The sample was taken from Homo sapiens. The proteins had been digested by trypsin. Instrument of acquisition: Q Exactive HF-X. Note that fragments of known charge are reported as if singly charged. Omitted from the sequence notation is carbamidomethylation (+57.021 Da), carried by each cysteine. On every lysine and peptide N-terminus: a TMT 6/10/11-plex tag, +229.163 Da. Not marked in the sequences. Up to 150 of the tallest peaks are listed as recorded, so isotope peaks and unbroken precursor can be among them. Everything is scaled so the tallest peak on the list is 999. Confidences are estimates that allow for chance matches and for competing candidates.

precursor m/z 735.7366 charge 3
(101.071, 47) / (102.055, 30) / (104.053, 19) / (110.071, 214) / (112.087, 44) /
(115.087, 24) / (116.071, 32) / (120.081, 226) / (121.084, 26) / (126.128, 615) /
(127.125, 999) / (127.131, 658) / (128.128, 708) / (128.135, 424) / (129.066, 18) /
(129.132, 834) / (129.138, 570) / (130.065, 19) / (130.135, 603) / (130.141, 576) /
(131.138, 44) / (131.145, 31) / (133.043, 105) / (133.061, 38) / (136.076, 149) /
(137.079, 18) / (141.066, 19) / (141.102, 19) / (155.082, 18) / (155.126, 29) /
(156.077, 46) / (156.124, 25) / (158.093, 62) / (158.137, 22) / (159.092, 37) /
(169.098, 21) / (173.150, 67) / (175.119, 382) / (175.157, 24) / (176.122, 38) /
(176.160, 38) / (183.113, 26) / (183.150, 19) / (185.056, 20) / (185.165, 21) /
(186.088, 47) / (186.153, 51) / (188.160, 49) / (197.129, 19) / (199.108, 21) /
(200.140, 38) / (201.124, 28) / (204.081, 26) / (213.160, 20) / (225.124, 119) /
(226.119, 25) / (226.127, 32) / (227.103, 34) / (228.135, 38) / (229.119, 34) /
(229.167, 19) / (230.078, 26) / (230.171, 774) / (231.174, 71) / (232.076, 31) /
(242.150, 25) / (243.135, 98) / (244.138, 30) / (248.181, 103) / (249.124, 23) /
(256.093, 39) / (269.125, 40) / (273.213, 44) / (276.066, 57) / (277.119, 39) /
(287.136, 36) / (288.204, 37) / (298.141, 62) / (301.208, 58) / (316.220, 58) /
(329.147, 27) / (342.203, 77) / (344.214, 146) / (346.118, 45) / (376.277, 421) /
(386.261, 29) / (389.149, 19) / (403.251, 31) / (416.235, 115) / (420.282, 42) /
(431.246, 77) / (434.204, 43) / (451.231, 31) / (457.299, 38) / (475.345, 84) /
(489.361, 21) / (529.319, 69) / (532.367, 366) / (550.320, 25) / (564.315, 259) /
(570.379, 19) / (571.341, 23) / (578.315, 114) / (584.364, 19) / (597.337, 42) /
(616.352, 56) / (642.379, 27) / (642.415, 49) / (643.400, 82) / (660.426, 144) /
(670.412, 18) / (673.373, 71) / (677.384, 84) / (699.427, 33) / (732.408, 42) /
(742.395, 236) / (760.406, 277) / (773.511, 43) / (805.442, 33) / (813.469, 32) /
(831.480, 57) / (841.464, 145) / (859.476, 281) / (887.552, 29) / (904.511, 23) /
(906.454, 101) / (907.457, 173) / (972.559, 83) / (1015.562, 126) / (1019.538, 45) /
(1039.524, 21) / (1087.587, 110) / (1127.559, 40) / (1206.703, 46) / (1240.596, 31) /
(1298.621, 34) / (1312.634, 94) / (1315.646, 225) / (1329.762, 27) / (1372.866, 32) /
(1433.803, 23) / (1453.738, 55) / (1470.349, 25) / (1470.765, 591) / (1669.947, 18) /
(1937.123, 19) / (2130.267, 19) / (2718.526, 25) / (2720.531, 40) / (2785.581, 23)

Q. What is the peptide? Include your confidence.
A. ADLSGSVLDCANLQGVK 99%

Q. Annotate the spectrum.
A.
101.071	Q immonium
126.128	tag reporter
127.125	tag reporter
127.131	tag reporter
128.128	tag reporter
128.135	tag reporter
129.132	tag reporter
129.138	tag reporter
130.135	tag reporter
130.141	tag reporter
131.138	tag reporter
131.145	tag reporter
133.043	C(cam) immonium
230.171	intact tag
231.174	intact tag M+1
273.213	a(1)
301.208	b(1)
346.118	CAN internal
376.277	y(1)
389.149	LDC internal
416.235	b(2)
475.345	y(2)
529.319	b(3)
532.367	y(3)
616.352	b(4)
642.415	y(4)-H2O
643.400	y(4)-NH3
660.426	y(4)
673.373	b(5)
732.408	a(6)
742.395	b(6)-H2O
760.406	b(6)
773.511	y(5)
831.480	a(7)
841.464	b(7)-H2O
859.476	b(7)
887.552	y(6)
972.559	b(8)
1087.587	b(9)

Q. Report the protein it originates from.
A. BTB/POZ domain-containing protein KCTD9 (KCTD9, Q7L273), residues 263 to 279.

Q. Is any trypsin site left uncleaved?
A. None were missed.

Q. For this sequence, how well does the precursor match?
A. The theoretical m/z is 735.7365, which gives an error of +0.1 ppm.